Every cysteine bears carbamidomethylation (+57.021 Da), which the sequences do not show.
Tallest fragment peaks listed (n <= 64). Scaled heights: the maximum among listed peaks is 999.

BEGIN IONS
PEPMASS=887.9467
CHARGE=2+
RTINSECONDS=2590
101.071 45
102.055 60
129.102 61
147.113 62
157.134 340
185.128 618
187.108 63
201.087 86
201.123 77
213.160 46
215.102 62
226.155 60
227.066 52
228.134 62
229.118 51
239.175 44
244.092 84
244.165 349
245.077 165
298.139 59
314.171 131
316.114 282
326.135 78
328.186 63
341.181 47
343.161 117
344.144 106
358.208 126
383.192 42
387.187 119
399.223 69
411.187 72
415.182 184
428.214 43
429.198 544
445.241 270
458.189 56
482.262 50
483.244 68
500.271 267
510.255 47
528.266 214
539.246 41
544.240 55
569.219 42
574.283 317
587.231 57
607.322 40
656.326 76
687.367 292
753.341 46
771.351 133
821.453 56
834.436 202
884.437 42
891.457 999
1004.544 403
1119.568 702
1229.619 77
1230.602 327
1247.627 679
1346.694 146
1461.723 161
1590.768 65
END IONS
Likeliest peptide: LAEDVQDLGFIESNPK - almost certain, 99%
Modifications: none
Molecular formula: C78H123N19O28
Mass error: +0.2 ppm
Share of listed intensity explained: 92%
Precursor neutral mass: 1773.879 Da
Order not fixed by the main ion series: L1-A2
Labelled peaks:
imm(Q)	101.071
imm(E)	102.055
y1-H2O	129.102
y1	147.113
a2	157.134
b2	185.128
internal-DV-CO	187.108
internal-AE	201.087
internal-DL-CO	201.123
internal-DV	215.102
y2-H2O	226.155
internal-ED-H2O	227.066
internal-VQ	228.134
internal-DL	229.118
internal-QD	244.092
y2	244.165
internal-ED	245.077
b3	314.171
internal-AED	316.114
internal-EDV-H2O	326.135
y3-NH3	341.181
internal-DVQ	343.161
internal-EDV	344.144
y3	358.208
b4-H2O	411.187
internal-AEDV	415.182
y4-NH3	428.214
b4	429.198
y4	445.241
internal-DVQD	458.189
a5	500.271
b5-H2O	510.255
b5	528.266
y5	574.283
b6	656.326
y6	687.367
b7-H2O	753.341
b7	771.351
y7	834.436
b8	884.437
y8	891.457
y9	1004.544
y10	1119.568
y11-H2O	1229.619
y11-NH3	1230.602
y11	1247.627
y12	1346.694
y13	1461.723
y14	1590.768

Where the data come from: The protease here was trypsin. Precursors were fragmented using HCD; instrument: Orbitrap Exploris 480.